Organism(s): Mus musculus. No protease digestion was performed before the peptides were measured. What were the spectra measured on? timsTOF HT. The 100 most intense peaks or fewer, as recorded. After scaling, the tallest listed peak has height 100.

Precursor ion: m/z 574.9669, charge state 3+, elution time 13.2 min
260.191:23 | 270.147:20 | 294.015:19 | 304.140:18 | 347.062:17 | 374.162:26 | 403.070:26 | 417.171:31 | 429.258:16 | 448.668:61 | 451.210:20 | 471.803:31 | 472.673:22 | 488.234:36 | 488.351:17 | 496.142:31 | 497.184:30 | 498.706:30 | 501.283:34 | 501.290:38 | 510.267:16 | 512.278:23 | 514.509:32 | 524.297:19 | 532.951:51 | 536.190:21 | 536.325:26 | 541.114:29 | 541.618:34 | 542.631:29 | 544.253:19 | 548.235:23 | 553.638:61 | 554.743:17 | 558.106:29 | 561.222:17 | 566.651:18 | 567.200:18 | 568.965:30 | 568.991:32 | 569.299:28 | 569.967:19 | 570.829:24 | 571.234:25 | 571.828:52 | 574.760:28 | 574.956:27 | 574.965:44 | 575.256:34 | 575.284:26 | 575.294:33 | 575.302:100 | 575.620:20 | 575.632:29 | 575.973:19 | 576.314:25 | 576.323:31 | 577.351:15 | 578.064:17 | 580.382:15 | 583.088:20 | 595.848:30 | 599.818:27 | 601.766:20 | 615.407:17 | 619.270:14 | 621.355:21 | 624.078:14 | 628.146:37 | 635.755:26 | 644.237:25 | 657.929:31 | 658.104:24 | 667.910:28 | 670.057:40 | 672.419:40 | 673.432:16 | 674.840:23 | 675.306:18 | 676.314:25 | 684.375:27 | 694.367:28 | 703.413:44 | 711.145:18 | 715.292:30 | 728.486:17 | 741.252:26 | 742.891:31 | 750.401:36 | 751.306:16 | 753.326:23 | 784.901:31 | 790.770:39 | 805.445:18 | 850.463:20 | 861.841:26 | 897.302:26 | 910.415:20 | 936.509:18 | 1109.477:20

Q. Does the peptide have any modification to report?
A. Yes, specifically oxidation on M3.

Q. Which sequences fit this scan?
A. HTM(+15.99)EHEDVIQIVKK
Est. probability: 95%

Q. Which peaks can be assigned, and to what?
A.
| m/z | ion |
|---|---|
| 448.67 | b7^2 |
| 471.80 | y8^2 |
| 497.18 | b4-H2O |
| 536.33 | y9^2 |
| 553.64 | parent-CH4SO^3 |
| 554.74 | b9^2 |
| 568.97 | parent-H2O^3 |
| 569.30 | parent-H2O^3 13C |
| 574.97 | parent^3 |
| 595.85 | y10-H2O^2 |
| 615.41 | y5 |
| 675.31 | b11^2 |
| 742.89 | y12^2 |
| 784.90 | y13-NH3^2 |

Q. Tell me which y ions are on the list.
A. y5, y8, y9 and y12.

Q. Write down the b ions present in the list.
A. b7, b9 and b11.

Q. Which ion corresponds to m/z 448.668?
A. m/z 448.668 corresponds to b7^2, i.e. the first 7 residues (HTMEHED), charge 2+.